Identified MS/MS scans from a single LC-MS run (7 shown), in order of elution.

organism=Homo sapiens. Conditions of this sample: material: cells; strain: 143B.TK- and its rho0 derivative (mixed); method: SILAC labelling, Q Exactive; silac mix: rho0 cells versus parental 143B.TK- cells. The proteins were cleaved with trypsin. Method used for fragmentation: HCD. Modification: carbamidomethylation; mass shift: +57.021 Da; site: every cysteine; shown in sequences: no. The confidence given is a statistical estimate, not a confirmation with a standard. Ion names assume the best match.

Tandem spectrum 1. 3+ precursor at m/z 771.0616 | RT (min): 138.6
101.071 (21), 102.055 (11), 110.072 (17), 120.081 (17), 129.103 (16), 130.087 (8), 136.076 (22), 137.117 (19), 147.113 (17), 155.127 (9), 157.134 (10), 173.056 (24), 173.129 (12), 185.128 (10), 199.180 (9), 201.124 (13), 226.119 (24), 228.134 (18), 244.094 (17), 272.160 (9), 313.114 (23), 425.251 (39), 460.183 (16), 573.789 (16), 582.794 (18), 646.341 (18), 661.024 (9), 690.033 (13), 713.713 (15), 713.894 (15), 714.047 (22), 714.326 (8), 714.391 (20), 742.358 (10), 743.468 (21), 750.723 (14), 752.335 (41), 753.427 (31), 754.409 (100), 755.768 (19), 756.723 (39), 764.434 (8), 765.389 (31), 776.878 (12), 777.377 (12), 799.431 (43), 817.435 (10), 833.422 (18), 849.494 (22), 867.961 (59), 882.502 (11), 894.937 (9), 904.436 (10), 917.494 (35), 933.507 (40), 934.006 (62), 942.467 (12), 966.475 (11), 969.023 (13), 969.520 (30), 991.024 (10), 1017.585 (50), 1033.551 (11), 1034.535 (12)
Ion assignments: y1 +K (147.11) | y6 (646.34) | y15++ (799.43) | y16++ +H (867.96) | y17++ +V (917.49) | y18++ +F (991.02) | y18+++ (661.02) | y19+++ +S (690.03) | y20+++ +A (713.71) | b1 +[Carbamyl]-E (173.06) | b2 +A (244.09) | b6 (714.33) | b14++ (776.88) | b15++ +I (833.42) | y1-H2O (129.10) | y1-NH3 (130.09) | b3-H2O (313.11) | b4-H2O (460.18) | precursor-NH3+++ (765.39) | internal GTL (272.16) | Imm-Q (101.07) | Imm-E (102.06) | Imm-H (110.07) | Imm-F (120.08) | y20+++ iso1 (714.05) | b14++ iso1 (777.38)
Peptide: [Carbamyl]-EASFVHGRPQGTLEIPSESVK
Certainty: 90%
Alternative assignments: n/a

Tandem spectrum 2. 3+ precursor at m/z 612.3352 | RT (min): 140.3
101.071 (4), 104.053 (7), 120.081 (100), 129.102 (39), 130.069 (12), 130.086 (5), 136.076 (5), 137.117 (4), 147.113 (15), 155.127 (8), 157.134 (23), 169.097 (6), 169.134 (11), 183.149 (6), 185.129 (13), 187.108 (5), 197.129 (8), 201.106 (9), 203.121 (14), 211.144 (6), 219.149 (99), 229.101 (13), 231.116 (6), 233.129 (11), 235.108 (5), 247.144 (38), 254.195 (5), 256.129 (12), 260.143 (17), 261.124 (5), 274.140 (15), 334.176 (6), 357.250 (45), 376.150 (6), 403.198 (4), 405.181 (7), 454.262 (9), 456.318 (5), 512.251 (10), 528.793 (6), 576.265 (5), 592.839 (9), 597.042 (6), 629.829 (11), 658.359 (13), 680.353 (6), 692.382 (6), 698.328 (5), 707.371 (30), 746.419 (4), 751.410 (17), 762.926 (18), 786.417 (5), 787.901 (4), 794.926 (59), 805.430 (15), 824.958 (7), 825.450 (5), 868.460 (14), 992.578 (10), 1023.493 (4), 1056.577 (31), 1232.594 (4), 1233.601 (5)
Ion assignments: y1 +K (147.11) | y3 +PI (357.25) | y4 +V (456.32) | y9 (1056.58) | y9++ (528.79) | y10++ +K (592.84) | y11++ +M (658.36) | y13++ +SV (751.41) | y14++ +S (794.93) | y15++ +F (868.46) | b2 +VF (247.14) | b3 +S (334.18) | y1-H2O (129.10) | y1-NH3 (130.09) | y9-CH4SO (992.58) | y14-CH4SO++ (762.93) | y14-NH3++ (786.42) | b4-H2O (403.20) | a2 (219.15) | internal SV-H2O (169.10) | internal VP-CO (169.13) | internal PI-CO (183.15) | internal SV (187.11) | internal VP (197.13) | internal VM-CO (203.12) | internal PI (211.14) | internal VM (231.12) | internal FS (235.11) | internal SSV-H2O (256.13) | internal MK (260.14) | internal SSV (274.14) | internal SSVM (405.18) | Imm-M (104.05) | Imm-F (120.08)
Peptide: VFSSVMKPENM[Oxidation]IVPIK
Certainty: 99%
Alternative assignments: n/a

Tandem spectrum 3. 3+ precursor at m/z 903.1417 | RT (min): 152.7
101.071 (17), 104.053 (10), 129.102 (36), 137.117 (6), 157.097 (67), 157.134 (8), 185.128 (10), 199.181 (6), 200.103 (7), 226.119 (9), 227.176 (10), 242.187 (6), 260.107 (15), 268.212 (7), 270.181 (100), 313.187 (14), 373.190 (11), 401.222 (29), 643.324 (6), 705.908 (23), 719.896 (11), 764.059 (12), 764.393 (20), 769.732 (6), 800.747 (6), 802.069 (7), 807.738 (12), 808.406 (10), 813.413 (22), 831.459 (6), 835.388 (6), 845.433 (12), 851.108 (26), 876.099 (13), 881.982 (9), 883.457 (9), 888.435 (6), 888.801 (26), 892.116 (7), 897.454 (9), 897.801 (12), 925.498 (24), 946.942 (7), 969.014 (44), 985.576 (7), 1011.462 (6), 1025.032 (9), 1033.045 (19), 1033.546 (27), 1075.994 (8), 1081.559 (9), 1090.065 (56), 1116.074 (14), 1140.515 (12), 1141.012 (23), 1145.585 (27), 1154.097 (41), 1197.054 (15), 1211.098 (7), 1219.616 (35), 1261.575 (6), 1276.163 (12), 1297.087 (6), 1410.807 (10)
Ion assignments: y9 (985.58) | y14 (1410.81) | y14++ (705.91) | y16++ +NH (831.46) | y17++ +T (881.98) | y18++ +S (925.50) | y19++ +S (969.01) | y20++ +Q (1033.05) | y21++ +N (1090.07) | y22++ +Q (1154.10) | y22+++ (769.73) | y23++ +M (1219.62) | y23+++ (813.41) | y24++ +L (1276.16) | y24+++ (851.11) | b1 +[Carbamyl]-L (157.10) | b2 +L (270.18) | b3 +M (401.22) | b5 +QN (643.32) | y21-NH3++ (1081.56) | y22-NH3++ (1145.59) | y23-NH3++ (1211.10) | b17-H2O++ (888.44) | a1 (129.10) | a2 (242.19) | precursor-NH3+++ (897.45) | internal IA-CO (157.13) | internal IA (185.13) | internal PGA (226.12) | internal MQ (260.11) | internal LMQ (373.19) | Imm-Q (101.07) | Imm-M (104.05) | y20++ iso1 (1033.55)
Peptide: [Carbamyl]-LLMQNQSSTNHPGASIALSRPSLNK
Certainty: 90%
Alternative assignments: n/a

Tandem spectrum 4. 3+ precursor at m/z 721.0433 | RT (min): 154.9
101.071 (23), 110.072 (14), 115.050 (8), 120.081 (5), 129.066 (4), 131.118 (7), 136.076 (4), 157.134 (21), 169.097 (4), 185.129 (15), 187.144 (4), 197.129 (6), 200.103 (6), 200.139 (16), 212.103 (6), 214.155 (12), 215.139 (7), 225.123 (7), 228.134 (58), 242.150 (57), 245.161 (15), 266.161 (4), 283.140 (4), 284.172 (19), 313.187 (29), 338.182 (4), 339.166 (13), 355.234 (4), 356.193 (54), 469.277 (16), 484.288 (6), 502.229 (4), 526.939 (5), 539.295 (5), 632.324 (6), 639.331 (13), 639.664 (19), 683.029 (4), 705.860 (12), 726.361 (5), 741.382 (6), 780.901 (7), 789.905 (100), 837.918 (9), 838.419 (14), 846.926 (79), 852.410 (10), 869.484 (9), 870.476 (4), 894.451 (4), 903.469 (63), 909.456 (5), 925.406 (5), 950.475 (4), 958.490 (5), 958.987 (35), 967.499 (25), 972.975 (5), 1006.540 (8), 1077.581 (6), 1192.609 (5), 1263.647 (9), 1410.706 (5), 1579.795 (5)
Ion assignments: y2 +HK (284.17) | y4 +SI (484.29) | y8 (869.48) | y9 +H (1006.54) | y10 +A (1077.58) | y10++ (539.30) | y11 +D (1192.61) | y12 +A (1263.65) | y12++ (632.32) | y13 +F (1410.71) | y13++ (705.86) | y14++ +A (741.38) | y15++ +P (789.91) | y16++ +N (846.93) | y17++ +I (903.47) | y18++ +Q (967.50) | y19+++ +I (683.03) | b1 +[Carbamyl]-A (115.05) | b2 +I (228.13) | b3 +Q (356.19) | b4 +I (469.28) | y2-H2O (266.16) | y15-H2O++ (780.90) | y16-H2O++ (837.92) | y16-NH3++ (838.42) | y18-H2O++ (958.49) | y18-NH3++ (958.99) | b3-H2O (338.18) | b3-NH3 (339.17) | a2 (200.14) | internal LA-CO (157.13) | internal PA (169.10) | internal LA (185.13) | internal NP (212.10) | internal IQ-CO (214.16) | internal IQ (242.15) | internal NPA (283.14) | internal IQI (355.23) | internal PAFAD (502.23) | Imm-Q (101.07) | Imm-H (110.07) | Imm-F (120.08)
Peptide: [Carbamyl]-AIQINPAFADAHSNLASIHK
Certainty: 99%
Alternative assignments: n/a

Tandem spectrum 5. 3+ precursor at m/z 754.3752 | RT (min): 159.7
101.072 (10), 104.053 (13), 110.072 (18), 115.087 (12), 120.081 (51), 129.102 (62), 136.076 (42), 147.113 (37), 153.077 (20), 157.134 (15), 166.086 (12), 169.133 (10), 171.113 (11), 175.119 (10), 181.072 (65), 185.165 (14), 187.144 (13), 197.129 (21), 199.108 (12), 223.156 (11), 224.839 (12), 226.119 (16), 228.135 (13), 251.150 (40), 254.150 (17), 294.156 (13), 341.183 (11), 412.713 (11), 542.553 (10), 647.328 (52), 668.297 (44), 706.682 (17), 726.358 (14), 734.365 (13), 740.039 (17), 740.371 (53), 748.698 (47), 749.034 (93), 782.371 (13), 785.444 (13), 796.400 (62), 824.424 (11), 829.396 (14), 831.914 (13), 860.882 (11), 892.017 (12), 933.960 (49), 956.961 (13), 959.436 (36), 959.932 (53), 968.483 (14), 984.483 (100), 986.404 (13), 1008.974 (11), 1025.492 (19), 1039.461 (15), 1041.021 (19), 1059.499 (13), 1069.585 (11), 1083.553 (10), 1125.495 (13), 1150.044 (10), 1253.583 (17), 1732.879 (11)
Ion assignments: y1 +K (147.11) | y9 (1125.50) | y10 +K (1253.58) | y13++ +PQI (796.40) | y14++ +A (831.91) | y16++ +GF (933.96) | y17++ +T (984.48) | y18++ +L (1041.02) | b1 +[Carbamyl]-H (181.07) | b2 +L (294.16) | y1-H2O (129.10) | a1 (153.08) | precursor-NH3+++ (748.70) | Imm-Q (101.07) | Imm-H (110.07) | Imm-F (120.08) | precursor-NH3+++ iso1 (749.03)
Peptide: [Carbamyl]-HLTGFAPQIKDEVFEETEK
Certainty: 99%
Alternative assignments: n/a

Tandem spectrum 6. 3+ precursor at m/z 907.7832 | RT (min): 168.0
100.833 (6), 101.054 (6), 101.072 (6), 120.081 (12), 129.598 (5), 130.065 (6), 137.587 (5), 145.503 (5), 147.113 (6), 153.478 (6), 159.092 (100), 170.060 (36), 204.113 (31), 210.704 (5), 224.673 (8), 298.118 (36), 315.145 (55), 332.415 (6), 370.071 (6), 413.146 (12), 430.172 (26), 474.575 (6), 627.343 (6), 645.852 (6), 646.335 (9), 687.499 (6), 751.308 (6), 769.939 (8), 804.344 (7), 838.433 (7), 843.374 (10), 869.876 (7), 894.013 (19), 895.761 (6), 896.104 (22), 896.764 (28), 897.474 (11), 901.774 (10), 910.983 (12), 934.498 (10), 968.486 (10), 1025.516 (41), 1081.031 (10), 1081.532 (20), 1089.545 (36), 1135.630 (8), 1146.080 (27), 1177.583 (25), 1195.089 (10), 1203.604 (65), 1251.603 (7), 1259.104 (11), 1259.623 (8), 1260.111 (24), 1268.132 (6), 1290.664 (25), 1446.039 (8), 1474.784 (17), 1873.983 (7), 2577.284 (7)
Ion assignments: y1 +K (147.11) | y8 (934.50) | y10 +NE (1177.58) | y11 +I (1290.66) | y13 +AI (1474.78) | y16++ +AQF (910.98) | y17++ +D (968.49) | y18++ +N (1025.52) | y19++ +Q (1089.55) | y20++ +I (1146.08) | y21++ +D (1203.60) | b2 +WQ (315.15) | b3 +D (430.17) | b20++ (1195.09) | y19-NH3++ (1081.03) | y22-NH3++ (1259.10) | b2-NH3 (298.12) | b3-NH3 (413.15) | precursor-NH3+++ (901.77) | Imm-Q (101.07) | Imm-F (120.08) | Imm-W (159.09) | y19-NH3++ iso1 (1081.53)
Peptide: WQDIQNDAQFAIINEPFKTEANK as its M+1 isotope
Certainty: 90%
Alternative assignments: n/a

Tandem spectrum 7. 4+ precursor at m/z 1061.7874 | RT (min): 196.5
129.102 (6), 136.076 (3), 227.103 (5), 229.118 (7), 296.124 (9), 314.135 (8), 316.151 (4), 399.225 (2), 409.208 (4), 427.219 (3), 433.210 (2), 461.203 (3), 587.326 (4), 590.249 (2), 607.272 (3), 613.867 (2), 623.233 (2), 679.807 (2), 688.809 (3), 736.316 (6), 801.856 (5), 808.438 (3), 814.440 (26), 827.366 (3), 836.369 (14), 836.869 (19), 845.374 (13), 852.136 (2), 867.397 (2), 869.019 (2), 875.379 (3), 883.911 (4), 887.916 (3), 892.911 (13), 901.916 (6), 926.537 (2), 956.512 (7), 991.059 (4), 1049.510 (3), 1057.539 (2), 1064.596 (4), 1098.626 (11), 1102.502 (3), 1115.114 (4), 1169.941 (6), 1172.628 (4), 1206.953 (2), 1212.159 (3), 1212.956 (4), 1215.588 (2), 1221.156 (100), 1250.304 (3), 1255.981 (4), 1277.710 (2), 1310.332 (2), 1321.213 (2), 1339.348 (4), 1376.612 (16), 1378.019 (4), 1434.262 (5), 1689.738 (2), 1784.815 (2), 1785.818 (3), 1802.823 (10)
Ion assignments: y7 (587.33) | y12 (1098.63) | y13++ +K (613.87) | y18++ (869.02) | y19++ +D (926.54) | y20++ +E (991.06) | y21++ +F (1064.60) | y22++ +T (1115.11) | y23++ +D (1172.63) | y24++ +P (1221.16) | y24+++ (814.44) | y25+++ +I (852.14) | y26++ +S (1321.21) | y28++ +PE (1434.26) | y28+++ (956.51) | y34+++ (1169.94) | y35+++ +E (1212.96) | b2 +ID (229.12) | b3 +S (316.15) | b5 +YQ (607.27) | b6 +E (736.32) | b12 (1376.61) | b12++ (688.81) | b14++ +PE (801.86) | b15 +S (1689.74) | b15++ (845.37) | b16 +I (1802.82) | b16++ (901.92) | y24-H2O++ (1212.16) | b4-H2O (461.20) | b5-NH3 (590.25) | b12-H2O++ (679.81) | b15-H2O++ (836.37) | b16-H2O (1784.82) | b16-H2O++ (892.91) | internal EP (227.10) | internal PES-H2O (296.12) | internal PES (314.14) | internal PSTI (399.23) | internal PESI (427.22) | Imm-Y (136.08) | b15-H2O++ iso1 (836.87) | b16-H2O iso1 (1785.82)
Peptide: IDSYQEPFTHSAPESIPDTFEDAVNILKPSTIIGVAGAGR as its M+1 isotope
Certainty: 90%
Alternative assignments: n/a